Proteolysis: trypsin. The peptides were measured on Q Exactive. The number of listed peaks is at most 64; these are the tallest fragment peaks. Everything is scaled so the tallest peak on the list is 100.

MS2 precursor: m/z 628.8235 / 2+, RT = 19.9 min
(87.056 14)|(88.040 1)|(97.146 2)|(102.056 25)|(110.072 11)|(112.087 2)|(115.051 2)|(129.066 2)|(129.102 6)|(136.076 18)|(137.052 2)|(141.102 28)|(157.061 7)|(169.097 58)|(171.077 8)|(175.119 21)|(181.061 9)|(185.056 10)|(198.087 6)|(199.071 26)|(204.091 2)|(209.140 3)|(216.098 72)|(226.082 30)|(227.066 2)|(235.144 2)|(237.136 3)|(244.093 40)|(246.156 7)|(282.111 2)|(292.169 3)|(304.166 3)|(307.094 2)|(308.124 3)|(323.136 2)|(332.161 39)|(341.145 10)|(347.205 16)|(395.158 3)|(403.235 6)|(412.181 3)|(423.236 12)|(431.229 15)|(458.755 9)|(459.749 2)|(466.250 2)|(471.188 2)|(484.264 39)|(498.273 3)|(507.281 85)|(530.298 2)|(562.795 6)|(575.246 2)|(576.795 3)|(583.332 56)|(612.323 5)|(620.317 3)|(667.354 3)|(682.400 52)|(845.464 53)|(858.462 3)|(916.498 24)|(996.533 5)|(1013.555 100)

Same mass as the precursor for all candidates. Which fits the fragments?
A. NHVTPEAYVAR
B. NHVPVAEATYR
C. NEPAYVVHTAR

Choose C, NEPAYVVHTAR.

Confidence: confident, 99%
Assignments:
* 87.056 = a1
* 102.056 = imm(E)
* 110.072 = imm(H)
* 112.087 = imm(R-NH3)
* 136.076 = imm(Y)
* 141.102 = PA-CO internal
* 169.097 = PA internal
* 175.119 = y1
* 209.140 = VH-CO internal
* 216.098 = a2
* 226.082 = b2-H2O
* 227.066 = b2-NH3
* 237.136 = VH internal
* 244.093 = b2
* 246.156 = y2
* 292.169 = y5 2+
* 323.136 = b3-H2O
* 332.161 = PAY internal
* 341.145 = b3
* 347.205 = y3
* 395.158 = b4-NH3
* 412.181 = b4
* 423.236 = y7 2+
* 431.229 = PAYV internal
* 458.755 = y8 2+
* 466.250 = y4-H2O
* 484.264 = y4
* 498.273 = y9-H2O 2+
* 507.281 = y9 2+
* 530.298 = PAYVV internal
* 562.795 = y10-H2O 2+
* 575.246 = b5
* 583.332 = y5
* 667.354 = PAYVVH internal
* 682.400 = y6
* 845.464 = y7
* 916.498 = y8
* 996.533 = y9-NH3
* 1013.555 = y9